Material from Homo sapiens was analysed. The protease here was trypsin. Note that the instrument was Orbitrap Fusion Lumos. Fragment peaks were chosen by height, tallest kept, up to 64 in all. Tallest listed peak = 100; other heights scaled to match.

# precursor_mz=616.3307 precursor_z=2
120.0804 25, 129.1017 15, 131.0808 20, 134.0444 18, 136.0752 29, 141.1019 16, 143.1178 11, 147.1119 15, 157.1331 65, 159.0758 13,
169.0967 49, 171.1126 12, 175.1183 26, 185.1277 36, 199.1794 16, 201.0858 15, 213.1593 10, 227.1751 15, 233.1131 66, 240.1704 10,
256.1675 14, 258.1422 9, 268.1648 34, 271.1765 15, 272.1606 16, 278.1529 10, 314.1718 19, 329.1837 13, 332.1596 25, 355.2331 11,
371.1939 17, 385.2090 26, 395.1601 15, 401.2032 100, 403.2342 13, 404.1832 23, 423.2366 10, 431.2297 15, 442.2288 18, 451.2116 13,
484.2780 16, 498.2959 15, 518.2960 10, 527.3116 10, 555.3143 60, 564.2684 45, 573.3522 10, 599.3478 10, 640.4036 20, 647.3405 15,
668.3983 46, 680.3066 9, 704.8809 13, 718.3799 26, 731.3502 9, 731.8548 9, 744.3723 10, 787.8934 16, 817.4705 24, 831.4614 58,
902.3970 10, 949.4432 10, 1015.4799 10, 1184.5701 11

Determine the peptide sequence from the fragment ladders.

Charge 2+ and m/z 616.3307 put the neutral mass of the precursor at 1230.647 Da.

Series: y; read from: C-terminus; start: water plus a proton (19.018):
y1 134.0444: +115.0266 = D
y2 233.1131: +99.0687 = V
y4 401.2032: +168.0901 = a gap that could be A + P
y5 564.2684: +163.0652 = Y
What remains between the final y ion and the whole peptide (MH+)? 667.39 = a stretch that the mass alone does not identify

b fragments, read from the N-terminus, starting with one proton (1.007):
b2 185.1277: +184.1204 = a gap that could be A + L/I
b3 256.1675: +71.0398 = A
b4 385.2090: +129.0415 = E
b5 498.2959: +113.0869 = L/I
b6 555.3143: +57.0184 = G
b7 668.3983: +113.0840 = L/I
b8 831.4614: +163.0631 = Y

The steps fix {184.1204}AELGLY{168.0901}VD, where a mass stands for residues that they leave open. Leu and Ile weigh the same, so both are written L.

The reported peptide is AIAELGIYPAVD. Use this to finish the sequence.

184.1204 = AI (calculated 184.121)
168.0901 = PA (calculated 168.090)
The peptide's calculated mass is 1230.650 Da.

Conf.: very strong, 99%
Interpreted peaks:
mz,ion
134.04,y1 +D
233.11,y2 +V
401.20,y4 +PA
564.27,y5 +Y
185.13,b2 +AI
256.17,b3 +A
385.21,b4 +E
498.30,b5 +L
555.31,b6 +G
668.40,b7 +I
831.46,b8 +Y
157.13,a2
640.40,a7
141.10,internal PA-CO
143.12,internal LG-CO
169.10,internal PA
171.11,internal LG
201.09,internal AE
268.16,internal PAV
314.17,internal IAE
332.16,internal YPA
371.19,internal AELG
431.23,internal GIYP
136.08,immonium Y